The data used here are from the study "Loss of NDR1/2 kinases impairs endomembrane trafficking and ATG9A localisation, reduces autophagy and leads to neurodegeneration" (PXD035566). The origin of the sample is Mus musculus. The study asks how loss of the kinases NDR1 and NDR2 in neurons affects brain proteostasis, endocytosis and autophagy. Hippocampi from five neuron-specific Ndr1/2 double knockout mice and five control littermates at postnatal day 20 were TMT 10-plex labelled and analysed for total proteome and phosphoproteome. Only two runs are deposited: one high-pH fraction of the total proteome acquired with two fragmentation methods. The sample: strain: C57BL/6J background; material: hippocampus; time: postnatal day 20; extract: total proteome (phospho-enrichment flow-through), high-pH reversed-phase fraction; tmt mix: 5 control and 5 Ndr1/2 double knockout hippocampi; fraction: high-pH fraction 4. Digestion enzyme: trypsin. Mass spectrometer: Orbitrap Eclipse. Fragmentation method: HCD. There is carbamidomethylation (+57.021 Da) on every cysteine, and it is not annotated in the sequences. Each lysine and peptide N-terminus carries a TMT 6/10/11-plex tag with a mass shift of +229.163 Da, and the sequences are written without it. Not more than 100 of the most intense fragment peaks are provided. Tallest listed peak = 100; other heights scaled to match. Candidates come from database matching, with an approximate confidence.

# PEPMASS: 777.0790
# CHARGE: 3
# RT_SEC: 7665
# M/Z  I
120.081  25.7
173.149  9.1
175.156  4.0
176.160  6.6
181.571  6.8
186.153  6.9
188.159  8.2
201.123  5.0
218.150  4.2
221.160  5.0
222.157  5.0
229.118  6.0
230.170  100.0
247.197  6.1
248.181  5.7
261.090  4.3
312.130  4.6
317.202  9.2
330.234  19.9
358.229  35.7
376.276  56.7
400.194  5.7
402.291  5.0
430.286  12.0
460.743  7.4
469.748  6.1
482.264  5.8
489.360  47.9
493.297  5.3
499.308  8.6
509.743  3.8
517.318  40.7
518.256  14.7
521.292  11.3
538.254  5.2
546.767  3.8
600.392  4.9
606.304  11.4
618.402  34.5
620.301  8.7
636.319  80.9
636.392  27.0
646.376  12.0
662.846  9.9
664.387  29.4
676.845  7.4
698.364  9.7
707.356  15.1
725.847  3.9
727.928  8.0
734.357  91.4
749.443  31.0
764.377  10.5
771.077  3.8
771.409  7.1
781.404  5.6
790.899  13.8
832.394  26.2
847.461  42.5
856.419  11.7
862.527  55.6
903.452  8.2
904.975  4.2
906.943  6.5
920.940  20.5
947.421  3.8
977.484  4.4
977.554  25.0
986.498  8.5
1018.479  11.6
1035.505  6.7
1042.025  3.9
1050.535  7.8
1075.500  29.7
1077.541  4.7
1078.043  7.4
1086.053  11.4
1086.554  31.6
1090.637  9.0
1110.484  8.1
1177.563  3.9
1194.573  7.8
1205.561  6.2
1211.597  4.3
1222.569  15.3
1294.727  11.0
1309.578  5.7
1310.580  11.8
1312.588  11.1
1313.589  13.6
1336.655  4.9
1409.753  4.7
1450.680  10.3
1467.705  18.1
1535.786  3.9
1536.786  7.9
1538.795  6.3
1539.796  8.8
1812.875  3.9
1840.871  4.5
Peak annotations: 376.276: y1 | 489.360: y2 | 618.402: y3 | 749.443: y4 | 862.527: y5 | 977.554: y6 | 1090.637: y7 | 1294.727: y9 | 1409.753: y10 | 847.461: y13^2 | 904.975: y14^2 | 986.498: y15^2 | 358.229: b1 | 521.292: b2 | 636.319: b3 | 707.356: b4 | 764.377: b5 | 460.743: b6^2 | 1035.505: b7 | 518.256: b7^2 | 546.767: b8^2 | 620.301: b9^2 | 676.845: b10^2 | 1467.705: b11 | 734.357: b11^2 | 790.899: b12^2 | 856.419: b13^2 | 1840.871: b14 | 920.940: b14^2 | 977.484: b15^2 | 600.392: y3-H2O | 903.452: b6-NH3 | 1018.479: b7-NH3 | 509.743: b7-NH3^2 | 1075.500: b8-NH3 | 538.254: b8-NH3^2 | 1222.569: b9-NH3 | 1450.680: b11-NH3 | 725.847: b11-NH3^2 | 330.234: a1 | 493.297: a2 | 1812.875: a14 | 771.077: precursor-H2O^3 | 771.409: precursor-NH3^3 | 201.123: int. ID-CO | 229.118: int. ID | 261.090: int. ME | 400.194: int. DAGR | 120.081: F immonium | 230.170: tag ion
Possible peptides:
- QYDAGRDGFIDLMELK | 0.99
Molecular formula: C98[13C]8H167N23[15N]2O31S; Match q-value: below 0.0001; Species: Mus musculus; Neutral mass: 2328.215 Da